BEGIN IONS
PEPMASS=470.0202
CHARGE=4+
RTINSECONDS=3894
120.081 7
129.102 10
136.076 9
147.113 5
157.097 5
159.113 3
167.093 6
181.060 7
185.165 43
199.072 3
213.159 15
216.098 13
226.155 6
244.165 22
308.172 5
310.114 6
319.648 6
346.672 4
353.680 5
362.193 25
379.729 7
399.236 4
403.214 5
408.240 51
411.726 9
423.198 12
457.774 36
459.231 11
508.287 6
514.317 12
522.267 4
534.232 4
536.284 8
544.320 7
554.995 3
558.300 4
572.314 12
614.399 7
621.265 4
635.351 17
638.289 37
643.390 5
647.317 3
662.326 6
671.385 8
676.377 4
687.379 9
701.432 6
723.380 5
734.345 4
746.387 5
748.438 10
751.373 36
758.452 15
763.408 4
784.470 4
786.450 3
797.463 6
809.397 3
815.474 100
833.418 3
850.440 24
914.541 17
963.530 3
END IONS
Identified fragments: y1 147.113 | y2 244.165 | y5 614.399 | y6 701.432 | y7 758.452 | y7++ 379.729 | y8 815.474 | y8++ 408.240 | y9 914.541 | y9++ 457.774 | y10++ 514.317 | b2 216.098 | b5 638.289 | b5++ 319.648 | b6 751.373 | b7 850.440 | b8 963.530 | y1-H2O 129.102 | y2-H2O 226.155 | y8-H2O 797.463 | y8-H2O++ 399.236 | b2-NH3 199.072 | b5-NH3 621.265 | b6-NH3 734.345 | b7-NH3 833.418 | a6 723.380 | internal-VG 157.097 | internal-IV-CO 185.165 | internal-IV 213.159 | internal-IH[Carbamidomethyl] 308.172 | internal-H[Carbamidomethyl]D 310.114 | internal-IH[Carbamidomethyl]D 423.198 | internal-H[Carbamidomethyl]DIV 522.267 | internal-IH[Carbamidomethyl]DI 536.284
Top hit: SQIH[Carbamidomethyl]DIVLVGGSTRIPK 60% / SQIHD[Carbamidomethyl]IVLVGGSTRIPK 10%
The fragments leave the site open.
Observed mass: 1876.052 Da

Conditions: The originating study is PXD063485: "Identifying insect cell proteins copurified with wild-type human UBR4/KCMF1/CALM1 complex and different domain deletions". The material is from Trichoplusia ni. Sample conditions: strain: High Five cells; material: purified recombinant human UBR4/KCMF1/CALM1 complex with copurified insect proteins; extract: HisTrap affinity and size-exclusion purification. Proteins were cut into peptides with trypsin. Which instrument and fragmentation? Orbitrap Exploris 480 and HCD.